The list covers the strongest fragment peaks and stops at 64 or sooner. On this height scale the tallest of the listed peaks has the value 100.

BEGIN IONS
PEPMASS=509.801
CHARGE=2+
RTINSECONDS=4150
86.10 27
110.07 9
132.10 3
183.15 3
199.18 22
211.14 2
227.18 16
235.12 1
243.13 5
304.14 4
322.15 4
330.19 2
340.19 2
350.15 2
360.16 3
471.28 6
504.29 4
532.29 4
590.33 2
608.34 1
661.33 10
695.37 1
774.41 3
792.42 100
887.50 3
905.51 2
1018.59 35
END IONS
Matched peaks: 132.10 y1+; 471.28 y4+; 608.34 y5+; 695.37 y6+; 792.42 y7+; 905.51 y8+; 227.18 b2+; 887.50 b8+; 243.13 y2-H2O+; 590.33 y5-H2O+; 774.41 y7-H2O+; 199.18 a2+; 1018.59 parent+; 183.15 int. LP-CO; 211.14 int. LP; 235.12 int. HP; 304.14 int. PSH-H2O; 322.15 int. PSH; 340.19 int. PLE; 532.29 int. PSHPL; 661.33 int. PSHPLE; 86.10 imm. L/I; 110.07 imm. H
Peptide call: LLPSHPLEL, probability 99%
Elemental formula: C48H79N11O13
Share of listed intensity explained: 96%
Bond coverage: 6 of 8
From protein: Proteasome maturation protein (POMP, Q9Y244)
Protein positions: 42-50
Protein's organism: Homo sapiens

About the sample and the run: Sample source (organism): Homo sapiens. Conditions of this sample: run type: fraction series; strain: SK-N-MC expressing HLA-A*02:01; material: cells; health: Ewing sarcoma; treatment: untreated; extract: HLA class I peptides (bb7.2 immunoprecipitation); fraction: 5. Enzyme field: none; sample not digested. These spectra were measured on Orbitrap Fusion.